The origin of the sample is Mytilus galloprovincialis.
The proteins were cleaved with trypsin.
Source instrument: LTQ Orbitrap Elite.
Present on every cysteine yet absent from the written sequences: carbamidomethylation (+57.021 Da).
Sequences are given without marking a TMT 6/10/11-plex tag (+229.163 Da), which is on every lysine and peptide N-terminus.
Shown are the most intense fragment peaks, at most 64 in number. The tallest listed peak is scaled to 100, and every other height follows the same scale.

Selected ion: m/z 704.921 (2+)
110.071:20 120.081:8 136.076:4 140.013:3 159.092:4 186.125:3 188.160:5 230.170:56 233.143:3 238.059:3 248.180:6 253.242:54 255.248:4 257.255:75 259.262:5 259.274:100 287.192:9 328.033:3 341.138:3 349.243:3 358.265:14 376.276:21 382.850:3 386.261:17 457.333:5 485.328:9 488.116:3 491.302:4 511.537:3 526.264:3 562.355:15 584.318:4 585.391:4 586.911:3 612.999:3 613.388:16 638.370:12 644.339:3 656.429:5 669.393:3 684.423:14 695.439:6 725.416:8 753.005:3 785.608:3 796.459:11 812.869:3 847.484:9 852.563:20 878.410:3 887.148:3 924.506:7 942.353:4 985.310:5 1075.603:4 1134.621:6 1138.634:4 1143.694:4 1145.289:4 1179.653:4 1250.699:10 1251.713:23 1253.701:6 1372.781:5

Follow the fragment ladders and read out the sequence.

For precursor m/z 704.921 and charge 2+: neutral mass 1407.827 Da.

y series (read from the C-terminus; start 19.018, water plus a proton):
y1 376.276: +357.258 = K(+229.16)
y2 562.355: +186.079 = W
y3 725.416: +163.061 = Y
y4 796.459: +71.043 = A
y5 924.506: +128.047 = Q
The last y ion falls 484.33 short of MH+, which corresponds to a gap (could be R + V, after taking off the terminal +229.16, in either order)

Reading from the N-terminal end, the b series starts at a proton (1.007):
b1 287.192: +286.185 = G with the terminal +229.16
b2 386.261: +99.069 = V
b3 485.328: +99.067 = V
b4 613.388: +128.060 = Q
b5 684.423: +71.035 = A
b6 847.484: +163.061 = Y
Spacing between the final b ion and MH+ minus water: 543.34 = a gap (could be K(+229.16) + W, in either order)

Match: GVVQAYWK, calculated mass 1407.828 Da.

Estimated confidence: 99%
Fragment annotation: y1 (376.28); y2 (562.36); y3 (725.42); y4 (796.46); y5 (924.51); b1 (287.19); b2 (386.26); b3 (485.33); b4 (613.39); b5 (684.42); b6 (847.48); a2 (358.27); a3 (457.33); a4 (585.39); a5 (656.43); Imm-Y (136.08); Imm-W (159.09); whole tag (230.17)